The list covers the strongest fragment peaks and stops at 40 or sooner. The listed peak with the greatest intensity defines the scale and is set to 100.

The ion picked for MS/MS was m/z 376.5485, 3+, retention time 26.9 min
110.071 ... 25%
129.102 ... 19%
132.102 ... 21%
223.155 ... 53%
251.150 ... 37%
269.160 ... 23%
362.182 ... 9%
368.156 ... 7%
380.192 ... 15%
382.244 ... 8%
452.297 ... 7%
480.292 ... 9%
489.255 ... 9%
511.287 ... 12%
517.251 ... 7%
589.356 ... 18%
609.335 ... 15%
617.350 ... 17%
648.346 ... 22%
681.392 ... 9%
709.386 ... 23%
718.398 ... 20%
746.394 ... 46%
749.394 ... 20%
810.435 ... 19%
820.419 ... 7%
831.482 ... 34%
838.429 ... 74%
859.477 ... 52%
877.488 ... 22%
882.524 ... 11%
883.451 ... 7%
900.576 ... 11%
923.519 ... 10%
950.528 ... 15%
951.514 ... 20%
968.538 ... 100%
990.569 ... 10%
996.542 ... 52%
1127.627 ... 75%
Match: HIKTHELHL, 0.99
PTMs: none
Chemical formula: C51H82N16O13
Calculated mass: 1126.6247 Da
Precursor error: -0.9 ppm
Bond coverage: 8 of 8
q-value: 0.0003
Observed mass: 1126.624 Da
Order taken from the database: none
Marked peaks:
* 110.07 = H immonium
* 132.10 = y1
* 223.16 = a2
* 251.15 = b2
* 269.16 = y2
* 362.18 = int(HEL-18)
* 368.16 = int(THE)
* 380.19 = int(HEL)
* 382.24 = y3
* 452.30 = a4
* 480.29 = b4
* 511.29 = y4
* 517.25 = int(HELH)
* 589.36 = a5
* 617.35 = b5
* 648.35 = y5
* 718.40 = a6
* 746.39 = b6
* 749.39 = y6
* 831.48 = a7
* 859.48 = b7
* 877.49 = y7
* 968.54 = a8
* 990.57 = y8
* 996.54 = b8
* 1127.63 = parent

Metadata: The sample comes from Homo sapiens. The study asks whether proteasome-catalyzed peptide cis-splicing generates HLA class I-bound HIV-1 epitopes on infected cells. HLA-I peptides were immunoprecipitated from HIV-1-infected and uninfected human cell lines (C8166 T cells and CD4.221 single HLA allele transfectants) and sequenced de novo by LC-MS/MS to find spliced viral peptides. Sample details: strain: C8166; material: T cell line cells; treatment: uninfected; extract: HLA class I-bound peptides (W6/32 immunoprecipitation). Enzyme: none (no digestion step). Acquisition was done on Orbitrap Fusion Lumos.